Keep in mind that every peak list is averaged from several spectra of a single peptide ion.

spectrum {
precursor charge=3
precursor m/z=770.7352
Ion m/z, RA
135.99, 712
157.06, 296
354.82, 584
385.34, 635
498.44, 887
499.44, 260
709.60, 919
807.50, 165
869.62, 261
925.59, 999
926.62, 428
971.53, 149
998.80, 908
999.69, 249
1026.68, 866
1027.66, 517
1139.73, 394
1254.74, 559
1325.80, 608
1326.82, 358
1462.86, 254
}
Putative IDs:
- NSLYIQEHADITGC[Carbamidomethyl]PIILPR | 0.99
PTMs: carbamidomethylation on C14
Molecular formula: C102H164N28O31S
Calculated mass: 2309.1838 Da
Matched intensity: 84%
Backbone bonds with an ion: 10 of 19
What each peak is: 135.99: imm Y | 157.06: y1-18 | 354.82: y6^2 | 385.34: y3 | 498.44: y4 | 499.44: y4 13C | 925.59: y8 | 926.62: y8 13C | 998.80: y17^2 | 1026.68: y9 | 1027.66: y9 13C | 1139.73: y10 | 1254.74: y11 | 1325.80: y12 | 1326.82: y12 13C | 1462.86: y13

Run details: Material from Zea mays was analysed. The method of fragmentation was HCD. Fragment m/z values are accurate only to about 0.5.